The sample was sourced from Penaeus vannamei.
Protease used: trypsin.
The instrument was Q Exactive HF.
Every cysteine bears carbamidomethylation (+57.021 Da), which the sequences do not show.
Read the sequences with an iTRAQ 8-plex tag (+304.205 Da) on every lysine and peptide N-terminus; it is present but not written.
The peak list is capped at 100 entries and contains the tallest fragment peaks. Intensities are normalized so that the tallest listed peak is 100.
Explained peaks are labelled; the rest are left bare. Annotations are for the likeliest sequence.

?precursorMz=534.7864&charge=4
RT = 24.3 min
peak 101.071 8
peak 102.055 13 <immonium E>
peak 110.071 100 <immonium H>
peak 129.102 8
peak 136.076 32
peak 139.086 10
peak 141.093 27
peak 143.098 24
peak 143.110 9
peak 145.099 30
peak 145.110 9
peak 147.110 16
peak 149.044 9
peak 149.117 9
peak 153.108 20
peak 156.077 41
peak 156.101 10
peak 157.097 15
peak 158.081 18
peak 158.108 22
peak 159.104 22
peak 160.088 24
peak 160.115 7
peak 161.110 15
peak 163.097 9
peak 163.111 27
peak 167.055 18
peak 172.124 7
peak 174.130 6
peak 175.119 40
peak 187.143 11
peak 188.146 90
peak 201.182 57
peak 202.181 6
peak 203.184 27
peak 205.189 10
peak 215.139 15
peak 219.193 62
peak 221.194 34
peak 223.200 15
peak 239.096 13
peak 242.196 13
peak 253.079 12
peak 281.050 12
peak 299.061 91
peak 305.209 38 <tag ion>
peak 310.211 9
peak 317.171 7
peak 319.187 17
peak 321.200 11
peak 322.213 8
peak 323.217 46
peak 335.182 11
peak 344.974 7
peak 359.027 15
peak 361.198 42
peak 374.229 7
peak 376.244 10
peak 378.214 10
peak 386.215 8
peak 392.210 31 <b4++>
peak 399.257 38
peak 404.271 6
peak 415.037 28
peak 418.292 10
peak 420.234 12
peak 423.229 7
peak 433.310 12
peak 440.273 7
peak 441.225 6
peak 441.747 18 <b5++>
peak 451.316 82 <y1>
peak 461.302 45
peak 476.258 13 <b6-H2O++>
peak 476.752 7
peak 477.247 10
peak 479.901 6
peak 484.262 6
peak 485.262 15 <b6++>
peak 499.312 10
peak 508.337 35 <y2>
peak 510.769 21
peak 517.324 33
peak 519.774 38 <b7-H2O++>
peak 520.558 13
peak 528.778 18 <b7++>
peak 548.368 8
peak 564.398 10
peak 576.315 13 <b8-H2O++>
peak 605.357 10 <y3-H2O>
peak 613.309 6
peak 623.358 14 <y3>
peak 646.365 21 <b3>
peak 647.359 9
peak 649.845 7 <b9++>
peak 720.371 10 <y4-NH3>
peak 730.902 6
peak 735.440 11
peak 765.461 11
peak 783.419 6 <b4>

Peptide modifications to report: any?
None to report.

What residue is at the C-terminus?
Residue: lysine (K).

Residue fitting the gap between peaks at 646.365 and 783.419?
The step is 137.054; histidine (H) has residue mass 137.059 and matches it.

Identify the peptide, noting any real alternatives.
1) FGHHVSSIETNDGK: firm

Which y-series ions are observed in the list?
y1, y2 and y3.

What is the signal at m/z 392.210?
You are looking at b4++ at m/z 392.210, which corresponds to the first 4 residues (FGHH), charge 2+.

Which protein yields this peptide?
Putative renalase isoform X2 (C7M84_020835, A0A423SB07), residues 87 to 100.